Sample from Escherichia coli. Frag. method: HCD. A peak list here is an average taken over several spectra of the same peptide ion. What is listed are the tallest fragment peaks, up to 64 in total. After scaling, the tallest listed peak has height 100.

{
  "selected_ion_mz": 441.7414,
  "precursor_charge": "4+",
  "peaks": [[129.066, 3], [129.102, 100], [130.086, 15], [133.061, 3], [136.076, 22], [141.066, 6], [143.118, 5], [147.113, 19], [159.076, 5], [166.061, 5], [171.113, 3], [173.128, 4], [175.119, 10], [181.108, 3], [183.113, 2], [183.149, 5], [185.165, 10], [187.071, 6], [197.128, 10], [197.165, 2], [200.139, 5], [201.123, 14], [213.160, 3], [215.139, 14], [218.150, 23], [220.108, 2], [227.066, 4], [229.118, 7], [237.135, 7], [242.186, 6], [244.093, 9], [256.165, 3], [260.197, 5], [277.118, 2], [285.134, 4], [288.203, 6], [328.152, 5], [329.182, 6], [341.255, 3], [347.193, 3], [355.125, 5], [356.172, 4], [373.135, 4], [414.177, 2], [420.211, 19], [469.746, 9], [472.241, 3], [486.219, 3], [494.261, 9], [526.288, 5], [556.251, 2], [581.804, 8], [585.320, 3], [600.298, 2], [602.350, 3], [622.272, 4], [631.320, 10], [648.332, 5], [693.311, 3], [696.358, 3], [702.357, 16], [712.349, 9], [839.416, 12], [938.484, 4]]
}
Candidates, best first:
1. IKVEDQLVHAHFEAK | 99%
Modifications: none; Calculated mass: 1762.9366 Da; Share of listed intensity explained: 62%; Backbone bonds with an ion: 12 of 14; Protein: Cytochrome c-552 (nrfA, P0ABK9); Order not shown by the fragments: I1-K2, E4-D5
Peak annotations:
129.102 → y1-H2O
130.086 → y1-NH3
147.113 → y1
200.139 → y2-H2O
201.123 → y2-NH3
218.150 → y2
242.186 → b2
329.182 → y3-H2O
341.255 → b3
347.193 → y3
355.125 → internal-EDQ-H2O
356.172 → internal-AHF
373.135 → internal-EDQ
414.177 → internal-HFE
420.211 → y7++
469.746 → y8++
472.241 → internal-KVED
486.219 → internal-EDQL
494.261 → y4
526.288 → y9++
581.804 → y10-NH3++
585.320 → b5
631.320 → y5
696.358 → b6-NH3
702.357 → y6
712.349 → y12++
839.416 → y7
938.484 → y8